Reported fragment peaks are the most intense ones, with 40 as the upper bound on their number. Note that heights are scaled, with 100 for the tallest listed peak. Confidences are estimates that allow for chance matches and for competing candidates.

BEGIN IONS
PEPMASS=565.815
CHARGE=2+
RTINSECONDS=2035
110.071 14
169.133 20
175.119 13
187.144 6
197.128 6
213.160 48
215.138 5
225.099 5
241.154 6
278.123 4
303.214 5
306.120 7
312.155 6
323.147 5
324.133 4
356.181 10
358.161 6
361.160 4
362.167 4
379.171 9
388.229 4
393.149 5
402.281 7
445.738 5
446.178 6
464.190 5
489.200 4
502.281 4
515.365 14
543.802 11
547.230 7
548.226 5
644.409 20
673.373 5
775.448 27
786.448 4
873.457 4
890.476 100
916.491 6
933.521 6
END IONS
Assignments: 175.12 is y1 | 303.21 is y2 | 402.28 is y3 | 515.37 is y4 | 644.41 is y5 | 775.45 is y6 | 388.23 is y6^2 | 890.48 is y7 | 445.74 is y7^2 | 502.28 is y8^2 | 241.15 is b2 | 356.18 is b3 | 873.46 is y7-17 | 213.16 is a2 | 489.20 is int IDME
Possible peptides:
1) [Delta:H(2)C(2)]-TIDMELVKR (more likely than not, 80%)

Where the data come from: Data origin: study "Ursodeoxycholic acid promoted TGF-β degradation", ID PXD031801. The material is from Mus musculus. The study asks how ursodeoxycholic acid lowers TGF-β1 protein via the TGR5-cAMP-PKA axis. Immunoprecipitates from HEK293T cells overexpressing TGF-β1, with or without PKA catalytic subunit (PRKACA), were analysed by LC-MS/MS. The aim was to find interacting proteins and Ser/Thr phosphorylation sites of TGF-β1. The sample: strain: HEK293T; material: immunoprecipitate from cells. The digestion used trypsin. Instrument used: Orbitrap Fusion Lumos. Fragmentation used: HCD.